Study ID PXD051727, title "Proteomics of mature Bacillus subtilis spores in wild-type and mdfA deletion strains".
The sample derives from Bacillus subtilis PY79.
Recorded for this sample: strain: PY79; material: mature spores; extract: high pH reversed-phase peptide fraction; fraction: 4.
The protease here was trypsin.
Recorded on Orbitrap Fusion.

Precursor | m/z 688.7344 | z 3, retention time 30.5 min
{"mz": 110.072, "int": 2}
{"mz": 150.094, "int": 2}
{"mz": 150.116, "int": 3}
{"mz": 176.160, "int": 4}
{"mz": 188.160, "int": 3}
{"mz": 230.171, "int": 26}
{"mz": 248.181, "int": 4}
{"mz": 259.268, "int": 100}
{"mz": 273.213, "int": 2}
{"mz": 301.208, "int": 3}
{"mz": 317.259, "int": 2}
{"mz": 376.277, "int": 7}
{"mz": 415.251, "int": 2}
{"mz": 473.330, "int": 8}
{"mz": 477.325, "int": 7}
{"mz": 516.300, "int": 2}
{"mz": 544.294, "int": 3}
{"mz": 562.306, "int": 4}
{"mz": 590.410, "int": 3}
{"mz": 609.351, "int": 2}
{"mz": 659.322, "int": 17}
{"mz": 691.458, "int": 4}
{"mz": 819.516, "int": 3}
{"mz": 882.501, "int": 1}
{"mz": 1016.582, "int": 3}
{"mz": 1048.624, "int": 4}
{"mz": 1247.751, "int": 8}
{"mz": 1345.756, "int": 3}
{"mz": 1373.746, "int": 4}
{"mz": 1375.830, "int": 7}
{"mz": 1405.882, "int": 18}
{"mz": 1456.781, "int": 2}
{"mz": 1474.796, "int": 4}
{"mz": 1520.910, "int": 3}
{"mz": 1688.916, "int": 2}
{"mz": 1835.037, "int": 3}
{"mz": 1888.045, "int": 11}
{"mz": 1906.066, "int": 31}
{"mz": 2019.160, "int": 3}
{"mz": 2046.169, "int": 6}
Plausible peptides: {"(tmt)-ANEN(deam)K(tmt)TQQTITK(tmt)": "99%"}
Modifications: a TMT 6/10/11-plex tag on the N-terminus, deamidation on N4, a TMT 6/10/11-plex tag on K5 and a TMT 6/10/11-plex tag on K12
Calculated mass: 2063.1831 Da
Error: -0.8 ppm
Matched intensity: 38%
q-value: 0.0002
Protein match: Riboflavin synthase (ribE, P16440)
Protein positions: 196-207
Protein's organism: Bacillus subtilis
Measured neutral mass: 2063.181 Da
Labelled peaks:
* 230.171 = whole tag
* 273.213 = a(1)+
* 301.208 = b(1)+
* 376.277 = y(1)+
* 415.251 = b(2)+
* 477.325 = y(2)+
* 516.300 = a(3)+
* 544.294 = b(3)+
* 590.410 = y(3)+
* 659.322 = b(4)+
* 691.458 = y(4)+
* 819.516 = y(5)+
* 882.501 = y(11)++
* 1016.582 = b(5)+
* 1048.624 = y(7)+
* 1345.756 = a(8)+
* 1373.746 = b(8)+
* 1405.882 = y(8)+
* 1456.781 = b(9)-H2O+
* 1474.796 = b(9)+
* 1520.910 = y(9)+
* 1688.916 = b(11)+